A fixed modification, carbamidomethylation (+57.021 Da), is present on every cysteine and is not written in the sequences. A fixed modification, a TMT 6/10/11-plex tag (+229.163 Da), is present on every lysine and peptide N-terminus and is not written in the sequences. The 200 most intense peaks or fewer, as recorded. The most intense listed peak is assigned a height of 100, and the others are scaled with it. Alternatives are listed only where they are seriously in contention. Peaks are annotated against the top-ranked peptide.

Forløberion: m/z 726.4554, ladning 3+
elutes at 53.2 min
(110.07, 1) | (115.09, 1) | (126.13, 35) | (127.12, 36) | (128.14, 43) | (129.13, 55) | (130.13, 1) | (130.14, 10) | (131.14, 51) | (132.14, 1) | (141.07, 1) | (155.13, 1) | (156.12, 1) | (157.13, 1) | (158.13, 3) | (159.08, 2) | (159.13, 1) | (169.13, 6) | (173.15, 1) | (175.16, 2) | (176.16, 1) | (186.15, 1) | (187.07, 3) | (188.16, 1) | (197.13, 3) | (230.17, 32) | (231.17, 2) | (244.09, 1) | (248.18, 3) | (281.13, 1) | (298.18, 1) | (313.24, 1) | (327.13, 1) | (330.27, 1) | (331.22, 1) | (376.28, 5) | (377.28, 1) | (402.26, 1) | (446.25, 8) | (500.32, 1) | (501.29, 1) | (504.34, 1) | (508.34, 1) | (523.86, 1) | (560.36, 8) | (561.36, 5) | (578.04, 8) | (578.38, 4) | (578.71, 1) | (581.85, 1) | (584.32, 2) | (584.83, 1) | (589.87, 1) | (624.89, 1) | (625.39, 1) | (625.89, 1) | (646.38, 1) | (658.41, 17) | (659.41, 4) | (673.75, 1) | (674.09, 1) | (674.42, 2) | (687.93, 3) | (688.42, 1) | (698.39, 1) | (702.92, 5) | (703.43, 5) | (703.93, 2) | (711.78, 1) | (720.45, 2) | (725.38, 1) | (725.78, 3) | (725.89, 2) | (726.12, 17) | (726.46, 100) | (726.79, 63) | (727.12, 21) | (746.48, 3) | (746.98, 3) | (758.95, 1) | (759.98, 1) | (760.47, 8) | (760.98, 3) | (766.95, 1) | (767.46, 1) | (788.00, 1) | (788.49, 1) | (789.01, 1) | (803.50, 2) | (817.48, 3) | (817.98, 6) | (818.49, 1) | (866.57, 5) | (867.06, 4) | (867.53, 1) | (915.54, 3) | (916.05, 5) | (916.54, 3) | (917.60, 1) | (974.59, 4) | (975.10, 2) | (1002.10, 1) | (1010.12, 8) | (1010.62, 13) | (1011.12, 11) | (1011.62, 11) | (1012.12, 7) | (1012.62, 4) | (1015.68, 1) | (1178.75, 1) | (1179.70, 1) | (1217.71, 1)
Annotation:
| m/z | ion |
|---|---|
| 376.28 | y1 |
| 504.34 | y2 |
| 658.41 | y4 |
| 1015.68 | y5 |
| 508.34 | y5++ |
| 1178.75 | y6 |
| 589.87 | y6++ |
| 687.93 | y8++ |
| 866.57 | y9++ |
| 578.04 | y9+++ |
| 331.22 | b1 |
| 446.25 | b2 |
| 803.50 | b3 |
| 402.26 | b3++ |
| 500.32 | b5++ |
| 581.85 | b6++ |
| 760.47 | b7++ |
| 915.54 | y10-NH3++ |
| 720.45 | prec-H2O+++ |
| 726.46 | prec+++ |
| 230.17 | tag ion |
| 126.13 | reporter ion |
| 127.12 | reporter ion |
| 128.14 | reporter ion |
| 129.13 | reporter ion |
| 130.13 | reporter ion |
| 130.14 | reporter ion |
| 131.14 | reporter ion |
| 132.14 | reporter ion isotope |
| 231.17 | tag ion isotope |
| 377.28 | y1 isotope |
| 578.38 | y9+++ isotope |
| 578.71 | y9+++ 2nd isotope |
| 659.41 | y4 isotope |
| 726.79 | prec+++ isotope |
| 727.12 | prec+++ 2nd isotope |
| 916.05 | y10-NH3++ isotope |
| 916.54 | y10-NH3++ 2nd isotope |
Putative peptide: TDKPVYKPGQK
Chance of being right: 0.99
PTMs: only the fixed ones | Mass error: +2.4 ppm | Bonds covered: 8 of 10 | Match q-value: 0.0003 | From protein: Pregnancy zone protein-like (PZP, A0ABI7YCX2) | Protein positions: 130-140 | Protein's organism: Felis catus | Precursor neutral mass: 2176.344 Da

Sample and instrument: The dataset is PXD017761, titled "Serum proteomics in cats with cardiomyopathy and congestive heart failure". Material from Felis catus was analysed. The study looks for serum protein biomarkers of feline primary cardiomyopathy with congestive heart failure. Serum from cats with cardiomyopathy and congestive heart failure, cats with asymptomatic cardiomyopathy and healthy cats was compared by TMT-based quantitative proteomics. Each run is a TMT sixplex pool of five samples plus a pooled internal standard. Recorded for this sample: material: serum. Enzyme: trypsin. Source instrument: Q Exactive.